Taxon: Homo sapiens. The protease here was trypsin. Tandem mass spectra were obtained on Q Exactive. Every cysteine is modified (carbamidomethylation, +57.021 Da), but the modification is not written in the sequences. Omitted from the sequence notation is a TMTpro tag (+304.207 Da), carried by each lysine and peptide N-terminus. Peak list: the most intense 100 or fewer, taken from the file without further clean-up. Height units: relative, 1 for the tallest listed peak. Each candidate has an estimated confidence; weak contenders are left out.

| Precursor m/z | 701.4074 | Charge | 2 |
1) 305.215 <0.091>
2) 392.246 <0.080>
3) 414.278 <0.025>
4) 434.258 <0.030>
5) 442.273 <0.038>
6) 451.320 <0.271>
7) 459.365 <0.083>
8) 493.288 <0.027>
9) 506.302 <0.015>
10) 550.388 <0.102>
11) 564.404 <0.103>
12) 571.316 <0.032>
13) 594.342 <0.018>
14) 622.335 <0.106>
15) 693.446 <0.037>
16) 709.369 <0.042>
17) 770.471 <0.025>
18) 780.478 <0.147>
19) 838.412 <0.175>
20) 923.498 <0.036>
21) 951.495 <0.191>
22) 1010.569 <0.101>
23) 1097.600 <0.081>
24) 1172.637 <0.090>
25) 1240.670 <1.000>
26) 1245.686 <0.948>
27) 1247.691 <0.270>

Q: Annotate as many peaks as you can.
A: 451.320 -> y1 +K, 564.404 -> y2 +L, 693.446 -> y3 +E, 780.478 -> y4 +S, 1010.569 -> y6 +TE, 392.246 -> b1 +S, 493.288 -> b2 +T, 622.335 -> b3 +E, 709.369 -> b4 +S, 838.412 -> b5 +E, 951.495 -> b6 +L, 594.342 -> a3, 923.498 -> a6, 305.215 -> cleaved tag

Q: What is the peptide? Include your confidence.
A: STESELK, probability 0.99

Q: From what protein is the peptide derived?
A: DNA repair protein RAD50 (RAD50, Q92878), residues 714 to 720.

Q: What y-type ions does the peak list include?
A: y1, y2, y3, y4 and y6.